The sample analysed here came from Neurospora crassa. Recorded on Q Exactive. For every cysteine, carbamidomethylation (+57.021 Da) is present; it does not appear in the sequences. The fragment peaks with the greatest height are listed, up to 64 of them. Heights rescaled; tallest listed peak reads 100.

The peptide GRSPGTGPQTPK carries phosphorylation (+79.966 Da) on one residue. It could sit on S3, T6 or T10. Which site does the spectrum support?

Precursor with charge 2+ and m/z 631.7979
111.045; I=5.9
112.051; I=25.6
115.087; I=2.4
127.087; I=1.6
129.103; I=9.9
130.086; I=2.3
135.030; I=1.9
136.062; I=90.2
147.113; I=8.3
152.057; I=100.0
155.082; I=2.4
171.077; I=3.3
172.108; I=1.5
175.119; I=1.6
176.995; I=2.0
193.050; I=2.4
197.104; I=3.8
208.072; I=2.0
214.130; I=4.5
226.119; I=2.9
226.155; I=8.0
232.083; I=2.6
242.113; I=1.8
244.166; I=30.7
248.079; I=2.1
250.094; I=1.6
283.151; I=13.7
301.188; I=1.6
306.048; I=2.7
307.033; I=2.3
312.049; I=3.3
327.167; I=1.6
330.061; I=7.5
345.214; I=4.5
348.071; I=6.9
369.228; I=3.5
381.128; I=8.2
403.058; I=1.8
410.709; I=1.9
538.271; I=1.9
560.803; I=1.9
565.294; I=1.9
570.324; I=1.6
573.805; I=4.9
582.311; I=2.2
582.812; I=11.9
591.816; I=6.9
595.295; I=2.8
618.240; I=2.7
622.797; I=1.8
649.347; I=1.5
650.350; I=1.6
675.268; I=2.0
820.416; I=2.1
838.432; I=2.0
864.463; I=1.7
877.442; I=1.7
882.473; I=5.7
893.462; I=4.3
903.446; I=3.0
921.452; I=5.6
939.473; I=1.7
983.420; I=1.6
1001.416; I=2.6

Modified at S3: GRS[Phospho]PGTGPQTPK. Ion evidence (b3 at 381.128 and y9 at 882.473) fits S3, not T6. A fit to y3 at 345.214, b3 at 381.128 and y9 at 882.473 is obtained with S3 and not with T10.

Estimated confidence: 0.99
Annotated peaks: 244.166 = y2; 283.151 = b3-H3PO4; 582.812 = precursor-H3PO4^2+; 129.103 = y1-H2O; 147.113 = y1; 381.128 = b3; 226.155 = y2-H2O; 882.473 = y9; 921.452 = b10-H3PO4; 345.214 = y3; 214.130 = b2; 197.104 = b2-NH3; 595.295 = b7-H3PO4; 618.240 = b6-H2O; 1001.416 = b10-H2O; 130.086 = y1-NH3; 675.268 = b7-H2O; 538.271 = b6-H3PO4; 410.709 = b9-H3PO4^2+; 622.797 = precursor-H2O^2+; 864.463 = y9-H2O; 570.324 = y5; 327.167 = int PQT